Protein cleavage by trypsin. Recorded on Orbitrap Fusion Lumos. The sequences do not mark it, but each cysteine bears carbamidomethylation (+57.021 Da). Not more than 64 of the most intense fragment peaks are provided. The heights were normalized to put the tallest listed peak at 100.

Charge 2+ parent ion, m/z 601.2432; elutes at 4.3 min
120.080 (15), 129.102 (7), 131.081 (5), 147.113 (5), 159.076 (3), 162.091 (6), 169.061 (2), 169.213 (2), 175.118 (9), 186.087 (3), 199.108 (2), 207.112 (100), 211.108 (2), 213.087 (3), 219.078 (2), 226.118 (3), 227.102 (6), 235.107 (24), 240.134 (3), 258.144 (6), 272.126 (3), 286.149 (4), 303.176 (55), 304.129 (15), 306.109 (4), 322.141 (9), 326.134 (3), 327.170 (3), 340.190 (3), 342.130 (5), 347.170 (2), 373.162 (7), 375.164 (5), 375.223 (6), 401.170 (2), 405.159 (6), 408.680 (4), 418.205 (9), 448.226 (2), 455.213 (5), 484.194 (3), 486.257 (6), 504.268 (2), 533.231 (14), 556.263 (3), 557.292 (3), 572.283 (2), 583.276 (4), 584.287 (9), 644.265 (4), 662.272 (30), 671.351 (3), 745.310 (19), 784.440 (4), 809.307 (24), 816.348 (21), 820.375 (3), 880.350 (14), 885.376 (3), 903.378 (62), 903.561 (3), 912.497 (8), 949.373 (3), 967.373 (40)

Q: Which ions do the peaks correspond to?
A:
175.118	y1
303.176	y2
418.205	y3
533.231	y4
662.272	y5
809.307	y6
405.159	y6^2
880.350	y7
967.373	y8
484.194	y8^2
235.107	b2
322.141	b3
286.149	y2-17
401.170	y3-17
644.265	y5-18
745.310	y6-64
816.348	y7-64
903.378	y8-64
949.373	y8-18
304.129	b3-18
375.164	b4-18
207.112	a2
131.081	internal-SA-28
159.076	internal-SA
219.078	internal-AM(+15.99)
306.109	internal-SAM(+15.99)
120.080	F immonium

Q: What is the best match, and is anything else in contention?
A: SFSAM(+15.99)EDDQR
Assignment confidence: firm, 99%

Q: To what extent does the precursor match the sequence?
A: Taking 601.2431 as the calculated m/z, the error equals +0.1 ppm.

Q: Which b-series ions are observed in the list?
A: b2 and b3.

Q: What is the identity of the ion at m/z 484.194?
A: The peak at m/z 484.194 comes from y8^2, that is, the last 8 residues (SAMEDDQR), charge 2+.